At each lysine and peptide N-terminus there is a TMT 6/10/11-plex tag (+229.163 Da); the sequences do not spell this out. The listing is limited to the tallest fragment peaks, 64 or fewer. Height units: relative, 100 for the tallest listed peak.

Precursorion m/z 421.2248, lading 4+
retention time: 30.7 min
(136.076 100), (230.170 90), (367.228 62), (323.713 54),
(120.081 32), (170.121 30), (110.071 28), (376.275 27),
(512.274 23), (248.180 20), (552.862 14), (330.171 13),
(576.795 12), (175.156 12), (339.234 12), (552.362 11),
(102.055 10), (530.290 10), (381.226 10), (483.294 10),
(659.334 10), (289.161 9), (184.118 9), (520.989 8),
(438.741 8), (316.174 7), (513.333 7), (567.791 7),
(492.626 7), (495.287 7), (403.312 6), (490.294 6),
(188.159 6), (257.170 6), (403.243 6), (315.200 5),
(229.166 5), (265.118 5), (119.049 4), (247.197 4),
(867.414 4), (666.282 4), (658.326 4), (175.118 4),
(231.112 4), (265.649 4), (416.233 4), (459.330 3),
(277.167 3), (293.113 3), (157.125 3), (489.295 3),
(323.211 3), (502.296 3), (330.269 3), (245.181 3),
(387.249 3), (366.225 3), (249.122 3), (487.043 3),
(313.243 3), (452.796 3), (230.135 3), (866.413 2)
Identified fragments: 376.275 = y1 +K, 323.713 = y3²⁺ +NR, 381.226 = y4²⁺ +D, 438.741 = y5²⁺ +D, 512.274 = y6²⁺ +F, 576.795 = y7²⁺ +E, 658.326 = y8²⁺ +Y, 367.228 = b1 +H, 184.118 = b1²⁺, 530.290 = b2 +Y, 265.649 = b2²⁺, 659.334 = b3 +E, 330.171 = b3²⁺, 315.200 = y3-NH3²⁺, 567.791 = y7-H2O²⁺, 339.234 = a1, 502.296 = a2, 265.118 = internal-YE-CO, 293.113 = internal-YE, 102.055 = Imm-E, 110.071 = Imm-H, 120.081 = Imm-F, 136.076 = Imm-Y, 230.170 = intact tag
Match: HYEFDDNRK
How sure: 0.99
Error: +4.5 ppm
Cleavages seen: 7 of 8
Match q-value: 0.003
Organism: Plasmodium falciparum
Peptide ends: one end was not made by the enzyme
Order not fixed by the main ion series: N7-R8

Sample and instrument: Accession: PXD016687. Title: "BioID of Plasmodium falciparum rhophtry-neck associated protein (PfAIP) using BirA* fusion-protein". The sample was prepared from Plasmodium falciparum. Experimental condition: material: schizont-infected erythrocytes; genotype: PfAIP-2xFKBP-GFP with mCherry-FRB-BirA* ligase; extract: streptavidin enrichment of biotinylated proteins; method: TMT labelling, nanoLC-MS/MS Q Exactive Plus, positive DDA; mixed samples: rapalog-treated and untreated. The proteins had been digested by trypsin.